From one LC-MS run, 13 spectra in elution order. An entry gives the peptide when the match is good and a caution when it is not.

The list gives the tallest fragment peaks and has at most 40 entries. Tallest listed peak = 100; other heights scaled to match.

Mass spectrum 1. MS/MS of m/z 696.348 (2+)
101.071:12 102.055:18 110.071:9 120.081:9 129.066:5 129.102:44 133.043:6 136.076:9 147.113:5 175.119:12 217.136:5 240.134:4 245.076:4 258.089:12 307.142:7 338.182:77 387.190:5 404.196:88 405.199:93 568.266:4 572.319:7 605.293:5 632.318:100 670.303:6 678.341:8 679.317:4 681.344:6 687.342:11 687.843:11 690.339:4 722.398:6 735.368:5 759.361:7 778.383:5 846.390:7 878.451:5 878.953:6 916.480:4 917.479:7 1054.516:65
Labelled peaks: nothing assigned
Likeliest peptide: none found

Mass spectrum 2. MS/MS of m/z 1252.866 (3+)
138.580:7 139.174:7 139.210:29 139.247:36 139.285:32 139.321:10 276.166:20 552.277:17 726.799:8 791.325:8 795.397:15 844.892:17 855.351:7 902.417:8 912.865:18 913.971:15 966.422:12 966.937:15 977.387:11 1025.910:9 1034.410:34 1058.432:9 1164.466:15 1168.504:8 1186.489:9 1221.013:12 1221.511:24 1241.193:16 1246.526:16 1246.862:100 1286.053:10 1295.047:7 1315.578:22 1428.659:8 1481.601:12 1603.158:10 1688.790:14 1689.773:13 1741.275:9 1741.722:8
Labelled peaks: 276.17 -> y(2) +TR, 552.28 -> y(4) +FE, 795.40 -> y(6) +KD, 1168.50 -> y(9) +EED, 1315.58 -> y(10) +F, 1428.66 -> y(11) +I, 1688.79 -> y(13) +PY, 844.89 -> y(13)²⁺, 1058.43 -> b(8), 1186.49 -> b(9) +Q, 726.80 -> b(11)²⁺ +HE, 791.33 -> b(12)²⁺ +E, 855.35 -> b(13)²⁺ +Q, 912.87 -> b(14)²⁺ +D, 977.39 -> b(15)²⁺ +E, 1034.41 -> b(16)²⁺ +N, 1164.47 -> b(18)²⁺ +PY, 1221.01 -> b(19)²⁺ +I, 1246.53 -> parent-H2O³⁺, 1246.86 -> parent-NH3³⁺, 1221.51 -> b(19)²⁺ isotope
Likeliest peptide: EREEEQQEQHEEQDENPYIFEEDKDFETR isolated at M+1
Estimated confidence: favoured
Next best: EREEEQQEQHEEQDEN(+0.98)PYIFEEDKDFETR (outside chance)
A deamidated peptide is hard to tell from a heavier isotope of the unmodified one.

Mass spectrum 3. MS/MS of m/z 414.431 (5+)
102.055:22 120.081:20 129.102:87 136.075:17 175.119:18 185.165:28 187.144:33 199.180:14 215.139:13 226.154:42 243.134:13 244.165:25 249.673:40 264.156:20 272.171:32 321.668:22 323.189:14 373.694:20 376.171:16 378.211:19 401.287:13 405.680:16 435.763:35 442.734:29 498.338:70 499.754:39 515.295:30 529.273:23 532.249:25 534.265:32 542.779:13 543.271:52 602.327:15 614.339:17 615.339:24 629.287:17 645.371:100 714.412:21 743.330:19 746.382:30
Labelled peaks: 175.12 -> y(1) +R, 272.17 -> y(2) +P, 645.37 -> y(5) +PYL, 323.19 -> y(5)²⁺, 435.76 -> y(7)²⁺ +PK, 264.16 -> b(4)²⁺, 321.67 -> b(5)²⁺ +D, 378.21 -> b(6)²⁺ +L, 442.73 -> b(7)²⁺ +E, 499.75 -> b(8)²⁺ +N, 543.27 -> b(9)²⁺ +S, 120.08 -> b(2)-NH3²⁺, 534.27 -> b(9)-H2O²⁺, 102.06 -> imm. E, 136.08 -> imm. Y
Likeliest peptide: RVRN(+0.98)DLENSLPKPYLPR
Estimated confidence: probable

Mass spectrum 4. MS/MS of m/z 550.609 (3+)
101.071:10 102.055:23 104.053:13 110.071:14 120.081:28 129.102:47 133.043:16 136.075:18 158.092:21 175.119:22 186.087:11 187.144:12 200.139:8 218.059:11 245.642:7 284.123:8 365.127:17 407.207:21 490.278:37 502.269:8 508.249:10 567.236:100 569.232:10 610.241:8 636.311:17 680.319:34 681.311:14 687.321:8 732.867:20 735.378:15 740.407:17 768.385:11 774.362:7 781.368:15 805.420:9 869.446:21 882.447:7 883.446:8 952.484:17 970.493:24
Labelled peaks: 175.12 -> y(1) +R, 490.28 -> y(4) +PAF, 245.64 -> y(4)²⁺, 805.42 -> y(7) +N(+0.98)SI, 687.32 -> b(6), 774.36 -> b(7) +S, 158.09 -> y(1)-NH3, 781.37 -> y(14)-NH3²⁺, 120.08 -> imm. F, 133.04 -> imm. C(cam)
Likeliest peptide: AC(+57.02)RDAISAN(+0.98)SIPAFR
Estimated confidence: favoured

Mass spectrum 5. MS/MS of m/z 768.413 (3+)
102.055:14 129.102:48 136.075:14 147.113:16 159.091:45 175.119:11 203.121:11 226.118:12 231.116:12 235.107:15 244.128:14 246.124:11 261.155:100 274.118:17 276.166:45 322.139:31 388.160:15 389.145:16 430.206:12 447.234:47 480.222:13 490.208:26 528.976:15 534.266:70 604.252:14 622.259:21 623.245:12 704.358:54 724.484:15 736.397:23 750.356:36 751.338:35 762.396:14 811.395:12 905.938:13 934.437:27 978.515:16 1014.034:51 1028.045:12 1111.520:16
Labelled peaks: 175.12 -> y(1) +R, 276.17 -> y(2) +T, 231.12 -> b(2) +VM, 1014.03 -> b(18)²⁺, 978.52 -> y(17)-NH3²⁺, 1028.05 -> y(18)-NH3²⁺, 203.12 -> a(2), 762.40 -> parent-NH3³⁺, 102.06 -> imm. E
Likeliest peptide: VMVSGEDERVLRQSVVLETR isolated at M+1
Estimated confidence: uncertain

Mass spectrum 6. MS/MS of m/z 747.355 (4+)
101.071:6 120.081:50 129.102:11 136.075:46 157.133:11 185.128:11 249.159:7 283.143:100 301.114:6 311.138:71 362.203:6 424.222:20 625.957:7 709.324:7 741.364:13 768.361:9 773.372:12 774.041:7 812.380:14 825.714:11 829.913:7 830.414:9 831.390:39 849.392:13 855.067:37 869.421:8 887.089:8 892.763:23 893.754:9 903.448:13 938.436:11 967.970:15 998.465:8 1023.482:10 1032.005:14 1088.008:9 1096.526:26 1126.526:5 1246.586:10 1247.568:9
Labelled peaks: 362.20 -> y(3) +SQK, 741.36 -> y(7), 869.42 -> y(8) +Q, 998.47 -> y(9) +E, 1126.53 -> y(10) +Q, 709.32 -> y(12)²⁺ +YQ, 773.37 -> y(13)²⁺ +K, 829.91 -> y(14)²⁺ +L, 903.45 -> y(15)²⁺ +F, 967.97 -> y(16)²⁺ +E, 1032.01 -> y(17)²⁺ +Q, 1096.53 -> y(18)²⁺ +E, 774.04 -> y(19)³⁺ +Q, 812.38 -> y(20)³⁺ +N(+0.98), 1246.59 -> y(21)²⁺ +G, 831.39 -> y(21)³⁺, 855.07 -> y(22)³⁺ +A, 892.76 -> y(23)³⁺ +L, 311.14 -> b(2) +FY, 424.22 -> b(3) +L, 129.10 -> y(1)-H2O, 1023.48 -> y(17)-NH3²⁺, 1088.01 -> y(18)-NH3²⁺, 283.14 -> a(2), 157.13 -> internal LA-CO, 185.13 -> internal LA, 301.11 -> internal GN(+0.98)Q, 101.07 -> imm. Q, 120.08 -> imm. F, 136.08 -> imm. Y, 830.41 -> y(14)²⁺ isotope
Likeliest peptide: FYLAGN(+0.98)QEQEFLKYQQEQGGHQSQK
Estimated confidence: uncertain
Next best: FYLAGNQEQEFLKYQQEQGGHQSQK isolated at M+1 (outside chance); FYLAGNQ(+0.98)EQEFLKYQQEQGGHQSQK (outside chance)

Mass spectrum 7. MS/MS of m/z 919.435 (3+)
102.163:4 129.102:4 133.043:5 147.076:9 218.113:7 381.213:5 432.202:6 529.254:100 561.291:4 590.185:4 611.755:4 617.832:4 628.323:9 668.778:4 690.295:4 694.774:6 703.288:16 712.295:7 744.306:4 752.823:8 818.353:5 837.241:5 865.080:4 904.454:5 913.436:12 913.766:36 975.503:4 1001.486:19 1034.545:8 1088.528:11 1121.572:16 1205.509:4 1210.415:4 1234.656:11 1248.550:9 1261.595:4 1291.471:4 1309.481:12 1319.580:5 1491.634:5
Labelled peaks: 147.08 -> y(1) +Q, 218.11 -> y(2) +A, 1034.55 -> y(9), 1121.57 -> y(10) +S, 561.29 -> y(10)²⁺, 1234.66 -> y(11) +L, 617.83 -> y(11)²⁺, 611.76 -> b(10)²⁺, 668.78 -> b(12)²⁺ +GG, 712.30 -> b(13)²⁺ +S, 690.30 -> b(6)-NH3, 818.35 -> b(7)-NH3, 703.29 -> b(13)-H2O²⁺, 752.82 -> b(14)-H2O²⁺, 1261.60 -> b(23)-NH3²⁺, 913.44 -> parent-H2O³⁺, 913.77 -> parent-NH3³⁺
Likeliest peptide: QGQHQQQEEEGGSVLSGFSKHFLAQ
Estimated confidence: probable

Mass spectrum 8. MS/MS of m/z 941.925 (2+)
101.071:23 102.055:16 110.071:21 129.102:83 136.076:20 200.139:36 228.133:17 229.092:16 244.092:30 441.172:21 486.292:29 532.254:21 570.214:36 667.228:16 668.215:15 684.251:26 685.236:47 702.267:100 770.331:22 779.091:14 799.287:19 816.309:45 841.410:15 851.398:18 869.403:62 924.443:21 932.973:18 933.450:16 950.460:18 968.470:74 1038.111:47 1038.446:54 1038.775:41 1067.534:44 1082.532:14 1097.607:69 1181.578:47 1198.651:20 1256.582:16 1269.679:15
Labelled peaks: 702.27 -> y(6), 816.31 -> y(7) +N, 869.40 -> b(8), 968.47 -> b(9) +V, 1067.53 -> b(10) +V, 1181.58 -> b(11) +N, 244.09 -> y(2)-H2O, 684.25 -> y(6)-H2O, 685.24 -> y(6)-NH3, 799.29 -> y(7)-NH3, 851.40 -> b(8)-H2O, 950.46 -> b(9)-H2O, 841.41 -> a(8), 229.09 -> internal NN, 441.17 -> internal NPDN, 570.21 -> internal PDNNE, 102.06 -> imm. E, 136.08 -> imm. Y
Likeliest peptide: VPSGTTYYVVNPDNNEN
Estimated confidence: probable

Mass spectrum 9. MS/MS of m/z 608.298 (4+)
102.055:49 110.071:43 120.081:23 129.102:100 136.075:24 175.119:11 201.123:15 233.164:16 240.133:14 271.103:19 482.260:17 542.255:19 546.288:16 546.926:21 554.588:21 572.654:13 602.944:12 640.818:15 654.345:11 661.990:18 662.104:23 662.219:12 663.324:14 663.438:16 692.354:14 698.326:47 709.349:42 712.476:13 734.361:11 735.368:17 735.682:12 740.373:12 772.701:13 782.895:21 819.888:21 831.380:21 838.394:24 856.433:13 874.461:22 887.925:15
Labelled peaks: 271.10 -> y(2) +HD, 542.26 -> y(5) +GTL, 734.36 -> y(18)³⁺, 772.70 -> y(19)³⁺ +D, 831.38 -> b(13)²⁺, 554.59 -> b(13)³⁺, 887.93 -> b(14)²⁺ +I, 201.12 -> a(2), 102.06 -> imm. E, 110.07 -> imm. H, 120.08 -> imm. F, 136.08 -> imm. Y
Likeliest peptide: LDNKEYHLFRDDDILGTLHD isolated at M+1
Estimated confidence: favoured

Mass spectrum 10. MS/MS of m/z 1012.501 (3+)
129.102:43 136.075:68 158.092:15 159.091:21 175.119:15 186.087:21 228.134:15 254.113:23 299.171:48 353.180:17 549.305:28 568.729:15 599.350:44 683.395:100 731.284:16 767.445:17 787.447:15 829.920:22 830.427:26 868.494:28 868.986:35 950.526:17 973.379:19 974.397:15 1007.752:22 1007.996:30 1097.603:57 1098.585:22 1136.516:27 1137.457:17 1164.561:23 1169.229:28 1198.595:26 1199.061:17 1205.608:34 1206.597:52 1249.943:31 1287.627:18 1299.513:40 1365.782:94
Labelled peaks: 599.35 -> y(5), 1365.78 -> y(13), 683.40 -> y(13)²⁺, 868.49 -> y(17)²⁺, 731.28 -> b(6), 973.38 -> b(8) +NQ, 1299.51 -> b(10) +YY, 129.10 -> y(1)-H2O, 767.45 -> y(15)-H2O²⁺, 136.08 -> imm. Y
Likeliest peptide: MPC(+57.02)ENVNQYYPSSVPGSGNLKIPNLQK isolated at M+1
Estimated confidence: uncertain

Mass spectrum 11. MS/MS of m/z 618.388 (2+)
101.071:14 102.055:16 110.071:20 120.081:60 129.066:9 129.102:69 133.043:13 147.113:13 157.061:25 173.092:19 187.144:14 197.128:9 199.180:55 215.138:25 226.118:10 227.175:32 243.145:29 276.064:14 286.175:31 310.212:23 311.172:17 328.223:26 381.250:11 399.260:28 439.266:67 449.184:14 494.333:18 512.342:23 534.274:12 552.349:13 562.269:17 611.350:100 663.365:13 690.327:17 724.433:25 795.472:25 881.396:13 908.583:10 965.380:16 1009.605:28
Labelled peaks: 173.09 -> y(2) +PG, 611.35 -> y(6), 724.43 -> y(7) +I, 795.47 -> y(8) +A, 1009.61 -> y(10) +TL, 227.18 -> b(2) +LI, 328.22 -> b(3) +T, 512.34 -> b(5) +LA, 310.21 -> b(3)-H2O, 494.33 -> b(5)-H2O, 199.18 -> a(2), 286.18 -> internal TLA, 311.17 -> internal PVN, 381.25 -> internal AIPV, 399.26 -> internal ITLA, 439.27 -> internal PVNK
Likeliest peptide: LITLAIPVNKPG
Estimated confidence: secure

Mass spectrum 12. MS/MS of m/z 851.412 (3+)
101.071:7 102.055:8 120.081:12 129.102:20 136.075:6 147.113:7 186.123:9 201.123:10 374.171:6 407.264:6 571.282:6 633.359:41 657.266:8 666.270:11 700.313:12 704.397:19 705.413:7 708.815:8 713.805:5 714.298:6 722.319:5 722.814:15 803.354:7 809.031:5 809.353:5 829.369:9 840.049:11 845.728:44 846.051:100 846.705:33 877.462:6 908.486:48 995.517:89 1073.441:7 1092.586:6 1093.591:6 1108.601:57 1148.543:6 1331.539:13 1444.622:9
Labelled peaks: 147.11 -> y(1) +K, 407.26 -> y(3) +FL, 633.36 -> y(5) +PE, 704.40 -> y(6) +A, 908.49 -> y(8) +GF, 995.52 -> y(9) +S, 1108.60 -> y(10) +L, 186.12 -> b(2) +GK, 571.28 -> b(5) +QQE, 829.37 -> b(7) +EE, 1073.44 -> b(9) +N(+0.98)E, 1331.54 -> b(12) +GSN, 666.27 -> b(12)²⁺, 1444.62 -> b(13) +I, 722.81 -> b(13)²⁺, 129.10 -> y(1)-H2O, 657.27 -> b(12)-H2O²⁺, 713.81 -> b(13)-H2O²⁺, 714.30 -> b(13)-NH3²⁺, 845.73 -> parent-NH3³⁺, 201.12 -> internal LS, 374.17 -> internal PEF, 101.07 -> imm. Q, 102.06 -> imm. E, 120.08 -> imm. F
Likeliest peptide: GKQQEEEN(+0.98)EGSNILSGFAPEFLK
Estimated confidence: probable
Next best: GKQQEEENEGSN(+0.98)ILSGFAPEFLK (outside chance)
Same sequence; the site is what is uncertain.

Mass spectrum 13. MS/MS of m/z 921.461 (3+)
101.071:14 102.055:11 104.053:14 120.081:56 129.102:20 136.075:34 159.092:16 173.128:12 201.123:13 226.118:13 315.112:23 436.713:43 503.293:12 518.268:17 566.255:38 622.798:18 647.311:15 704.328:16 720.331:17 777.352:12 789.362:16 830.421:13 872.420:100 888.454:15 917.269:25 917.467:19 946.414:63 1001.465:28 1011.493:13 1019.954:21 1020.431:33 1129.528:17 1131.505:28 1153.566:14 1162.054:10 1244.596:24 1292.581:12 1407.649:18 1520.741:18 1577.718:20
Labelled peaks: 503.29 -> y(4), 1153.57 -> y(20)²⁺, 102.06 -> imm. E, 104.05 -> imm. M, 136.08 -> imm. Y
Likeliest peptide: RHYNGDM(+15.99)LSHPVIAHRMVENTLR
Estimated confidence: outside chance
Next best: LSSIQ(+0.98)C(+57.02)VAPFTISLC(+57.02)TLSFSSSSLR (outside chance)

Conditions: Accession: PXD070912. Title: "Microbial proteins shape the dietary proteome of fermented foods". Conditions of this sample: material: tempeh; extract: SDS lysate, S-Trap tryptic peptides. enzyme=trypsin. The spectra come from Orbitrap Exploris 480, and fragmentation was by HCD.